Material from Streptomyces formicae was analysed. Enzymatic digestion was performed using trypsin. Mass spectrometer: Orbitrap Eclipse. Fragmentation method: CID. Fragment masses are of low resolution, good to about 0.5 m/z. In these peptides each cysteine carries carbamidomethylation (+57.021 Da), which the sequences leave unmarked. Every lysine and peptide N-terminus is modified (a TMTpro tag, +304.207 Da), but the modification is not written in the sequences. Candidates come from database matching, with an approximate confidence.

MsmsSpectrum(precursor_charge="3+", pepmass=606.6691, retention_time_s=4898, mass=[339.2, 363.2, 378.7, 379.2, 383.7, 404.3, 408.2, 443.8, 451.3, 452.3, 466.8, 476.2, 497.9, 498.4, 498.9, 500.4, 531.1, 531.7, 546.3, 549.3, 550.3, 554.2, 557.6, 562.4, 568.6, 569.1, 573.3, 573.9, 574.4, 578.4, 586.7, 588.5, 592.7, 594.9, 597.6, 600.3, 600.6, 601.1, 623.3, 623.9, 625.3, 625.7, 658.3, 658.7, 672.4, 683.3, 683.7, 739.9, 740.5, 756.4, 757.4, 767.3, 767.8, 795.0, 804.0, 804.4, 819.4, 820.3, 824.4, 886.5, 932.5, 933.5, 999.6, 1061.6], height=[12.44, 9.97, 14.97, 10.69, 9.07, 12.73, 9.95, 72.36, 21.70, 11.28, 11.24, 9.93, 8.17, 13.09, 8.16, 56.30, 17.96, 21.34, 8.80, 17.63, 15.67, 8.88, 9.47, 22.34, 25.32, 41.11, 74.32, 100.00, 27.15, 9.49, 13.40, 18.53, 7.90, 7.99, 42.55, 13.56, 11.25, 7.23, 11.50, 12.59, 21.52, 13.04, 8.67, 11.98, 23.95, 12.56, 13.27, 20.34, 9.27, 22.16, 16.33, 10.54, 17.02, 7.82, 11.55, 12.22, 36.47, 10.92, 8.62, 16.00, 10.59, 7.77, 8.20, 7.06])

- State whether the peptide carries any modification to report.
  Yes, list oxidation on M8.

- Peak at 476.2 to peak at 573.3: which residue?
  Measured gap 97.1 versus residue mass 97.1: a match to proline (P).

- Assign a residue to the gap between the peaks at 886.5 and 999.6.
  A residue mass of 113.1, that of leucine or isoleucine (L/I), matches the observed gap of 113.1.

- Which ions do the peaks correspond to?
  363.2 y3 +GMR
476.2 y4 +I
573.3 y5 +P
819.4 y7 +M[Oxidation]V
932.5 y8 +L
466.8 y8(2+)
886.5 b6
443.8 b6(2+)
999.6 b7 +L
500.4 b7(2+)
573.9 b8(2+) +M[Oxidation]
623.3 b9(2+) +V
554.2 b3-H2O
672.4 y6 or y12(2+)
820.3 y7 iso1
933.5 y8 iso1

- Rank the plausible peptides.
  LGPDQALM[Oxidation]VPIGMR - 99%

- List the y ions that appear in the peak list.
  y3, y4, y5, y7 and y8.

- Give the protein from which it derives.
  Cupin (Cyclase/monooxygenase) (KY5_6670c, A0A291QJF4), residues 81 to 94.

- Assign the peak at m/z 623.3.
  Ion b9(2+) is the peak at m/z 623.3: the first 9 residues (LGPDQALMV), charge 2+.

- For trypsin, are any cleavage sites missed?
  None present.